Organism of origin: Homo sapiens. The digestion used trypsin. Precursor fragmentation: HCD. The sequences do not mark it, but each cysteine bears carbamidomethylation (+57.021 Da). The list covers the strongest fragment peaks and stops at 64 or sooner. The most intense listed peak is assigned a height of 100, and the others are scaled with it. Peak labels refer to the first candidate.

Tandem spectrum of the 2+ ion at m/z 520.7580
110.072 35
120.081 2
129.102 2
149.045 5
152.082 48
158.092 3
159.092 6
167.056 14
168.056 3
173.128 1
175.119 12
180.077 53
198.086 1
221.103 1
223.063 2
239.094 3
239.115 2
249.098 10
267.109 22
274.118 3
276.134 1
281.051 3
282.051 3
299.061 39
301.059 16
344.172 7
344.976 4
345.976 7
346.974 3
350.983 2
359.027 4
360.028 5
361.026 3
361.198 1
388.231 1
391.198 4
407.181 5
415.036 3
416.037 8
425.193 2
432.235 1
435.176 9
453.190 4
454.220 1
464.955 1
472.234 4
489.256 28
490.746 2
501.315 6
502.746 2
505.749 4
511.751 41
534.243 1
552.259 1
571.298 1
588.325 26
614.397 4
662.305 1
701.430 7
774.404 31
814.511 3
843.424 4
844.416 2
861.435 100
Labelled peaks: 175.119 y1 +R, 361.198 y2 +W, 432.235 y3 +A, 489.256 y4 +G, 588.325 y5 +V, 774.404 y6 +W, 861.435 y7 +S, 180.077 b1 +[Acetyl]-H, 267.109 b2 +S, 453.190 b3 +W, 552.259 b4 +V, 158.092 y1-NH3, 344.172 y2-NH3, 472.234 y4-NH3, 571.298 y5-NH3, 843.424 y7-H2O, 844.416 y7-NH3, 249.098 b2-H2O, 435.176 b3-H2O, 534.243 b4-H2O, 662.305 b6-H2O, 152.082 a1, 239.115 a2, 425.193 a3, 511.751 parent-H2O++, 274.118 int. SW, 110.072 imm H, 159.092 imm W
Likeliest peptide: [Acetyl]-HSWVGAWR (very high)
Elemental formula: C49H65N15O11
Calculated monoisotopic mass: 1039.4988 Da
Error: +2.5 ppm
Backbone bonds with an ion: 7 of 7
Protein match: Killer cell lectin-like receptor subfamily G member 2 (KLRG2, A4D1S0)
Residues: 346-353
Taxon: Homo sapiens
Neutral mass: 1039.501 Da